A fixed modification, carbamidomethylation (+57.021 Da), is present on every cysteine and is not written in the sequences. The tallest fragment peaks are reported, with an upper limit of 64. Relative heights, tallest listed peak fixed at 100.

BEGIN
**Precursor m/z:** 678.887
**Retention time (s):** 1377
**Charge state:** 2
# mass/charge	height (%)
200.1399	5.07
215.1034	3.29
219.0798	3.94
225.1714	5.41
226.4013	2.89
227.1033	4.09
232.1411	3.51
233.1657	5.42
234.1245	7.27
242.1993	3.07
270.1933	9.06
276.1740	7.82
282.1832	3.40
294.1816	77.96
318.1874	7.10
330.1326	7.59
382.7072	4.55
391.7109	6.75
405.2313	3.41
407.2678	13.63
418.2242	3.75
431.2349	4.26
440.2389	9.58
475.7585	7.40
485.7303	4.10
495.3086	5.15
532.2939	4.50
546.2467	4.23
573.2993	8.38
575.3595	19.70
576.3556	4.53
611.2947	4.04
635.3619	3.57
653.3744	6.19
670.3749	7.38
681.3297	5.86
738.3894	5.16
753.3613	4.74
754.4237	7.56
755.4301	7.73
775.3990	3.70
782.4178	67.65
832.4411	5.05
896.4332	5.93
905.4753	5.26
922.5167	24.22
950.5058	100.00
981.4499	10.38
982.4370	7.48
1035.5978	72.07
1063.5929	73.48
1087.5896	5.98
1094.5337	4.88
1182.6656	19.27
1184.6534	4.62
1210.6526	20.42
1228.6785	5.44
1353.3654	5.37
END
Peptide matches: {"RIPQGTEPAIFK": "99%"}
Modified residues: none
Elemental formula: C62H101N17O17
Backbone bonds with an ion: 8 of 11
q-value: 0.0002
Protein match: Gelsolin-like (LOC116413049, A0ABM3M9H5)
Location: 376-387
Order taken from the database: R1-I2, P3-Q4, G5-T6
Ion assignments: 294.1816 = y2; 407.2678 = y3; 575.3595 = y5; 1087.5896 = y10; 270.1933 = b2; 495.3086 = b4; 653.3744 = b6; 782.4178 = b7; 391.7109 = b7(2+); 440.2389 = b8(2+); 950.5058 = b9; 475.7585 = b9(2+); 1063.5929 = b10; 532.2939 = b10(2+); 1210.6526 = b11; 276.1740 = y2-H2O; 1182.6656 = y11-H2O; 635.3619 = b6-H2O; 318.1874 = b6-H2O(2+); 382.7072 = b7-H2O(2+); 431.2349 = b8-H2O(2+); 242.1993 = a2; 754.4237 = a7; 922.5167 = a9; 1035.5978 = a10; 670.3749 = precursor-NH3(2+); 227.1033 = internal-EP; 282.1832 = internal-PAI

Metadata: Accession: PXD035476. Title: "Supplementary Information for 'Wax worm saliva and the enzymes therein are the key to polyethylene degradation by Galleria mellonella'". The material is from Galleria mellonella. The digest was prepared with trypsin. Acquisition was done on Q Exactive HF.